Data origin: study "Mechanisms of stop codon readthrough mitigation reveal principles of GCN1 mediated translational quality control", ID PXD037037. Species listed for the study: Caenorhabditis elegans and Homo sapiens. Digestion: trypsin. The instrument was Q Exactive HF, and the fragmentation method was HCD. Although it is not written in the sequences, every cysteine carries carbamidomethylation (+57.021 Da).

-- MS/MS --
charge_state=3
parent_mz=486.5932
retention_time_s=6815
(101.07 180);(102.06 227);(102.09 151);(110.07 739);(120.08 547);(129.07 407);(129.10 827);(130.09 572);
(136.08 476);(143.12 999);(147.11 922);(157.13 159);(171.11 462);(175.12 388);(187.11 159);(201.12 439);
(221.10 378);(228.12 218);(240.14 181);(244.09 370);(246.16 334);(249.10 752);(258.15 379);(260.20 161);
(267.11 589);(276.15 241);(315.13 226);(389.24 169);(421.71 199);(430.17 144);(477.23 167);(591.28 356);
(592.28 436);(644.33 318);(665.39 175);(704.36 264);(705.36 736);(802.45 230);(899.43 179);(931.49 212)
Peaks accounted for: 143.12 is a2; 147.11 is y1; 129.10 is y1-H2O; 110.07 is imm(H); 130.09 is y1-NH3; 136.08 is imm(Y); 171.11 is b2; 258.15 is y2-H2O; 244.09 is int(GAD); 644.33 is y11^2; 276.15 is y2; 802.45 is y6; 102.06 is imm(E); 315.13 is int(AGAD); 931.49 is y7; 665.39 is y5; 389.24 is y3; 430.17 is int(EHY)
Sequences that fit:
1. VAGADIEHYLLEK | confident
Modifications: none
Elemental formula: C66H104N16O21
Calculated mass: 1456.7562 Da
Bonds covered: 7 of 12
Protein match: MYOsin heavy chain structural genes (myo-5, Q21000)
Protein's organism: Caenorhabditis elegans
Order not fixed by the main ion series: V1-A2, G3-I6, Y9-L10